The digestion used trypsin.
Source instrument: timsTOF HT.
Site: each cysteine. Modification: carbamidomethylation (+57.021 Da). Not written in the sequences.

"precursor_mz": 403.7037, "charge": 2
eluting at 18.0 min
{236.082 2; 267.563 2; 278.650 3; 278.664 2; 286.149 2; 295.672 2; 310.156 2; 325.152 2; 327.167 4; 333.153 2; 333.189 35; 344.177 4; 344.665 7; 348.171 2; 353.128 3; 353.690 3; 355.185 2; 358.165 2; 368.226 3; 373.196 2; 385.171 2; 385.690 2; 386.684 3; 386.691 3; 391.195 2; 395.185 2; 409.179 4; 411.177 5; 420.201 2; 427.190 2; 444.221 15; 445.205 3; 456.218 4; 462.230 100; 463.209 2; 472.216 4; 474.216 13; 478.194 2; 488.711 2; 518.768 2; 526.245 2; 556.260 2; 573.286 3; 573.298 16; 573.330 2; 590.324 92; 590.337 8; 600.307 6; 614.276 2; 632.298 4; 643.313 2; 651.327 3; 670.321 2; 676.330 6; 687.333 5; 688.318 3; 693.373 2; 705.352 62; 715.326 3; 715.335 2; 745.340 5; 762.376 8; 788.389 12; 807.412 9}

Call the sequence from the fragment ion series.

Precursor m/z = 403.7037, charge = 2+, neutral mass = 805.393 Da.

y series, read from the C-terminus, beginning at water plus a proton (19.018):
y? 333.189: +314.171 = perhaps K + W (order unknown)
y? 462.230: +129.041 = E
y? 590.324: +128.094 = K
y? 705.352: +115.028 = D
Remainder from the last y ion to MH+: 101.05 = T

b series (read from the N-terminus; start 1.007, a proton):
b? 474.216: +473.209 = a gap (residues unknown)
b? 632.298: +158.082 = perhaps A + S, or G + T (order unknown)
(MH+ - H2O) less the final b ion: 156.09 = R

From these steps alone: TDKE[gap 158.082]R.

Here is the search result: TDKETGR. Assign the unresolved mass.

The gap of 158.082 is TG, calculated 158.069.
Total: 805.393 Da calculated, 805.393 Da from the precursor.

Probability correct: 99%
Peak annotations:
295.672: y5^2+
327.167: b3-18
333.189: y3
344.177: y6-18^2+
344.665: y6-17^2+
395.185: precursor-17^2+
444.221: y4-18
445.205: y4-17
456.218: b4-18
462.230: y4
474.216: b4
573.298: y5-17
590.324: y5
614.276: b6-18
632.298: b6
687.333: y6-18
688.318: y6-17
705.352: y6